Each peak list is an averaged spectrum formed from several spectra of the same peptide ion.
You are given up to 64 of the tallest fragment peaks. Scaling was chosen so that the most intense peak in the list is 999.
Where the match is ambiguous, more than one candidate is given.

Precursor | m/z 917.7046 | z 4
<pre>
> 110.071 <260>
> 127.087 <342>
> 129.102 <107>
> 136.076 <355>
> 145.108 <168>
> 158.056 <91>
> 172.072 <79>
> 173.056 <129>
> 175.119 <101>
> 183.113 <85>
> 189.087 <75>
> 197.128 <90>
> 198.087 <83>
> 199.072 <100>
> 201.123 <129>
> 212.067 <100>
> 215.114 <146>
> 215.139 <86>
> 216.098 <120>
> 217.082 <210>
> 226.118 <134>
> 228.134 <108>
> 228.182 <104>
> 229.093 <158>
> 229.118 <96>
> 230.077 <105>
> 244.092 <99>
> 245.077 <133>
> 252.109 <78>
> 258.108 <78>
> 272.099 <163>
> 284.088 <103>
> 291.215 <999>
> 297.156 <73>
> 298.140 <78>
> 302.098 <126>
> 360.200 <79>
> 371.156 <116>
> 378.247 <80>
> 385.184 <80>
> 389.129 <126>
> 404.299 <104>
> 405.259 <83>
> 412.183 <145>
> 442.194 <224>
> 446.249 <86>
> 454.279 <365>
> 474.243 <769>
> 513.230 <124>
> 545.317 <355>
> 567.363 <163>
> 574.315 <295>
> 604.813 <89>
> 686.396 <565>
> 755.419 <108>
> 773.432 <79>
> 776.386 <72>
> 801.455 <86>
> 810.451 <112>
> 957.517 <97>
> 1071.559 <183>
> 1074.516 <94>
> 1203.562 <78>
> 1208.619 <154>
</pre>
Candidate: [iTRAQ4plex]-TNNVISEGDELDNNTGTIDSLLHNFNELYK[iTRAQ4plex]
Match confidence: 90%
Chemical formula: C152[13C]6H247N41[15N]2O57
Order taken from the database: T1-N2, V4-I5, E7-D9, L11-L22, N26-E27
Annotated peaks: 291.215 = y1; 454.279 = y2; 567.363 = y3; 810.451 = y5; 957.517 = y6; 1071.559 = y7; 1208.619 = y8; 604.813 = y8(2+); 360.200 = b2; 474.243 = b3; 686.396 = b5; 773.432 = b6; 1074.516 = b9; 1203.562 = b10; 755.419 = b6-18; 446.249 = a3; 173.056 = internal-GD; 183.113 = internal-IS-18; 189.087 = internal-SE-28; 197.128 = internal-TI-18; 198.087 = internal-NT-18; 199.072 = internal-SE-18; 201.123 = internal-IS; 215.139 = internal-TI; 216.098 = internal-NT; 217.082 = internal-SE; 229.093 = internal-NN; 229.118 = internal-LD; 230.077 = internal-DN; 244.092 = internal-NE; 245.077 = internal-DE; 252.109 = internal-HN; 284.088 = internal-EGD-18; 302.098 = internal-EGD; 389.129 = internal-SEGD; 110.071 = immonium H; 136.076 = immonium Y; 145.108 = cleaved tag

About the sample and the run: Sample species: Plasmodium falciparum. Fragmentation type: HCD.